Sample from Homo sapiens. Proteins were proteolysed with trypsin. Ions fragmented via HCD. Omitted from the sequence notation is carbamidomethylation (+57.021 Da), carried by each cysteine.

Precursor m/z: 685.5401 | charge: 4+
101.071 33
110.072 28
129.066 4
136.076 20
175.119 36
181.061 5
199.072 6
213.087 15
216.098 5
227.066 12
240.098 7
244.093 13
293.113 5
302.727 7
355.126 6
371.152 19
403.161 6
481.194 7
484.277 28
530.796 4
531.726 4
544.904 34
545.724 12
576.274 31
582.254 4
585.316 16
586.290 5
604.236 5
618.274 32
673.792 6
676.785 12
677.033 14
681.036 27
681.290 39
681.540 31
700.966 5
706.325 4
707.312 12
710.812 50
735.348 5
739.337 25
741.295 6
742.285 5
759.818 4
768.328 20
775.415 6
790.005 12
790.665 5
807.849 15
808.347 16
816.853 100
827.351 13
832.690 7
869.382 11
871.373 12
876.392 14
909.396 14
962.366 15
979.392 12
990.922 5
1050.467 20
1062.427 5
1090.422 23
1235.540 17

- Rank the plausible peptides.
  #1 QDQSYHYGQPDGQGQSSHYGQTDR	0.99

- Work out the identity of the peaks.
  a1 at 101.071, H immonium at 110.072, Y immonium at 136.076, y1 at 175.119, int(PD) at 213.087, a2 at 216.098, b2-NH3 at 227.066, b2 at 244.093, b3-NH3 at 355.126, b6-H2O^2 at 371.152, b8-H2O^2 at 481.194, y15^3 at 544.904, y5 at 576.274, b5-H2O at 604.236, y11^2 at 618.274, y12-NH3^2 at 673.792, prec-H2O^4 at 681.036, prec-NH3^4 at 681.290, prec-NH3^4 isotope at 681.540, y13^2 at 710.812, y6 at 739.337, b6-H2O at 741.295, b6-NH3 at 742.285, y14-NH3^2 at 759.818, y14^2 at 768.328, y21^3 at 790.005, y15-H2O^2 at 807.849, y15-NH3^2 at 808.347, y15^2 at 816.853, y22^3 at 832.690, y7 at 876.392, y17^2 at 909.396, b8-NH3 at 962.366, b8 at 979.392, y18^2 at 990.922, y9 at 1050.467, b9-NH3 at 1090.422, y11 at 1235.540

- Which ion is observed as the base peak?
  Ion: y15^2. m/z: 816.853. Corresponds to the last 15 residues (PDGQGQSSHYGQTDR), charge 2+.

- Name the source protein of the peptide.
  Repetin (RPTN, Q6XPR3), residues 493 to 516.

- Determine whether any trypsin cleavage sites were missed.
  There are none.

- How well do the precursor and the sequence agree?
  The deviation from the calculated m/z of 685.5408 is -1.0 ppm.